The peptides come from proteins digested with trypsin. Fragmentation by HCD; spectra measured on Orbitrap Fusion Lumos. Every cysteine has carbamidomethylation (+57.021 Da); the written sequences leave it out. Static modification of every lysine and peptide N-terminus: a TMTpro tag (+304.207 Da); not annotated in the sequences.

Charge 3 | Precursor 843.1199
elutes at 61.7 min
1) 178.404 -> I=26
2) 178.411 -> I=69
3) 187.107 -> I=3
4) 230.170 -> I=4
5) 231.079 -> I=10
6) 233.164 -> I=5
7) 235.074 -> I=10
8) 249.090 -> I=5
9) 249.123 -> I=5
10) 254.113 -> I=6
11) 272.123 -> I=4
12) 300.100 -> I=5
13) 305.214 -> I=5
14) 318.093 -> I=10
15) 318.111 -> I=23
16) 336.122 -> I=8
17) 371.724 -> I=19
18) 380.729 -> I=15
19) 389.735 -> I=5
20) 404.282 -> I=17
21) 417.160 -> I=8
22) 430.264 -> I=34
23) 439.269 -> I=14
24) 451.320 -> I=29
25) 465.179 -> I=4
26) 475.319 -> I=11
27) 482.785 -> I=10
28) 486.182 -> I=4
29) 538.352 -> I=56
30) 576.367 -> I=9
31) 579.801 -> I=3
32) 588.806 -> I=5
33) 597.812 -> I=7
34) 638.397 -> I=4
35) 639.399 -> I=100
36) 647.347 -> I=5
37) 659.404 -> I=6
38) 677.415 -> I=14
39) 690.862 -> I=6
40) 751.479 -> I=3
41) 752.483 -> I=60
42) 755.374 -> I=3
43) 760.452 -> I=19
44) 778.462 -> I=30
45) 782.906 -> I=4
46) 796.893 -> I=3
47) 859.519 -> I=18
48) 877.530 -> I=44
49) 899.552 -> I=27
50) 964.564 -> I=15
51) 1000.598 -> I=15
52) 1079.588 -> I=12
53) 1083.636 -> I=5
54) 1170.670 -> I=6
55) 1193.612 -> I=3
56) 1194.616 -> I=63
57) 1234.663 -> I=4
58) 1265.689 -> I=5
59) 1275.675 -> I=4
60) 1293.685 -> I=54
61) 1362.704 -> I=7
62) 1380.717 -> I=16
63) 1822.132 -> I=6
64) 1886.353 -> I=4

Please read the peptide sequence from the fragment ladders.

The neutral mass of the precursor (m/z 843.1199, 3+) is 2526.338 Da.

The y ladder begins at 19.018 (water plus a proton) and is read from the C-terminus:
y1 451.320: +432.302 = K(+304.21)
y2 538.352: +87.032 = S
y3 639.399: +101.047 = T
y4 752.483: +113.084 = L/I
y5 899.552: +147.069 = F
y6 1000.598: +101.046 = T
y8 1234.663: +234.065 = a gap that may be M(+15.99) + S (this step gives no order)
Intact peptide (MH+) less the final y ion: 1292.68 = unidentified residues

b ions, from the N-terminus, starting at a proton (1.007):
b1 404.282: +403.275 = V with the terminal +304.21
b2 475.319: +71.037 = A
b3 576.367: +101.048 = T
b4 677.415: +101.048 = T
b5 778.462: +101.047 = T
b6 877.530: +99.068 = V
b7 964.564: +87.034 = S
b8 1079.588: +115.024 = D
b9 1194.616: +115.028 = D
b10 1293.685: +99.069 = V
b11 1380.717: +87.032 = S

Between the cleavages of b 1380.717 and y 1000.598, by the precursor mass: 147.04 = M(+15.99)

VATTTVSDDVSM[+15.9949]TFITSK is the matched peptide, and its calculated mass is 2526.338 Da. The masses do not tell L from I, so that choice is not read from the ladders.

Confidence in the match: very strong, 99%
Marked peaks:
187.107 → VS internal
231.079 → M[+15.9949]T-H2O internal
235.074 → SM[+15.9949] internal
249.090 → M[+15.9949]T internal
249.123 → TF internal
305.214 → cleaved tag
318.093 → SDD internal
318.111 → SM[+15.9949]T-H2O internal
336.122 → SM[+15.9949]T internal
404.282 → b1
417.160 → VSDD internal
451.320 → y1
475.319 → b2
538.352 → y2
576.367 → b3
639.399 → y3
659.404 → b4-H2O
677.415 → b4
752.483 → y4
760.452 → b5-H2O
778.462 → b5
859.519 → b6-H2O
877.530 → b6
899.552 → y5
964.564 → b7
1000.598 → y6
1079.588 → b8
1083.636 → y7-CH4SO
1170.670 → y8-CH4SO
1194.616 → b9
1234.663 → y8
1265.689 → a10
1275.675 → b10-H2O
1293.685 → b10
1362.704 → b11-H2O
1380.717 → b11